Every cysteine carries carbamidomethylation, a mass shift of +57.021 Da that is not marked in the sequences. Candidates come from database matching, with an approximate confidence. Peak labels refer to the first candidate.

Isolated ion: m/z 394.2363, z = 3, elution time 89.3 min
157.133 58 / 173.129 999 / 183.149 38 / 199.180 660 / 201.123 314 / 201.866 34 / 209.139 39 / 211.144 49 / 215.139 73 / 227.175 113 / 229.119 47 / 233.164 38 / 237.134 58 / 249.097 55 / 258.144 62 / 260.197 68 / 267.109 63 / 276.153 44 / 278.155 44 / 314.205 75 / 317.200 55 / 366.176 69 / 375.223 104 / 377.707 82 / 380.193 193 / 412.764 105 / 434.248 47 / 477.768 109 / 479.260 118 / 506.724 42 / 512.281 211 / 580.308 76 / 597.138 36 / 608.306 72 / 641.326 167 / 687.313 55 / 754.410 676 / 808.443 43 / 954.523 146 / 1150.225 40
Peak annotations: 276.15 y2 +EK, 375.22 y3 +V, 512.28 y4 +H, 641.33 y5 +E, 754.41 y6 +L, 377.71 y6++, 434.25 y7++ +I, 954.52 y8 +S, 477.77 y8++, 227.18 b2 +LI, 314.21 b3 +S, 258.14 y2-H2O, 199.18 a2, 173.13 int(IS-CO), 201.12 int(IS), 209.14 int(HV-CO), 229.12 int(VE), 237.13 int(HV), 249.10 int(EH-H2O), 267.11 int(EH), 366.18 int(EHV), 380.19 int(LEH), 479.26 int(LEHV)
Match: LISILEHVEK
Confidence: confident
Modifications: none
Elemental formula: C54H93N13O16
Monoisotopic mass: 1179.6863 Da
Bond coverage: 7 of 9
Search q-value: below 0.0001
Species: Aquifex aeolicus

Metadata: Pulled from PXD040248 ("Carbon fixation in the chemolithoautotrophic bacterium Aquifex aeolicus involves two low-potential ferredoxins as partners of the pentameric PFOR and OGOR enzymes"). The sample is from Aquifex aeolicus. Sample conditions: strain: VF5; material: cells; medium: SME mineral medium with thiosulfate under H2/CO2; time: late exponential phase; extract: total protein extract (5% SDS), S-Trap digestion. Cleaved with trypsin. Which instrument and fragmentation? Q Exactive and HCD.